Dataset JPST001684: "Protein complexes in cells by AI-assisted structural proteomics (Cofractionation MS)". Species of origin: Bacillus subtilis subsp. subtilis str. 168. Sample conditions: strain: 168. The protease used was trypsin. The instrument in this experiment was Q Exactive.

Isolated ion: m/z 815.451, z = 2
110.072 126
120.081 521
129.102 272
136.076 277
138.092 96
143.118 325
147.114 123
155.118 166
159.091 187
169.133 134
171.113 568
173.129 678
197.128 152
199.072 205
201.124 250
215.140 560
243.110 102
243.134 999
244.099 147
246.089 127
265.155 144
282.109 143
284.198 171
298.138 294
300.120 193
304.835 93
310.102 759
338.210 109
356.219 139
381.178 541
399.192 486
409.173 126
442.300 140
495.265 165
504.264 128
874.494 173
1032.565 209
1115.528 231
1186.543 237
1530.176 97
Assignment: EILELSAGSIIELDK (90%)
Calculated monoisotopic mass: 1628.8873 Da
Cleavages seen: 6 of 14
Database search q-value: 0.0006
From protein: Flagellar motor switch phosphatase FliY (fliY, P24073)
Location: 319-333
Protein's organism: Bacillus subtilis
Order taken from the database: E1-I2, E4-L5, S6-A7, G8-I11, E12-D14
Peak identities: y(1) (147.114) | y(4) (504.264) | y(8) (874.494) | y(10) (1032.565) | b(2) (243.134) | b(3) (356.219) | y(1)-H2O (129.102) | b(3)-H2O (338.210) | a(2) (215.140)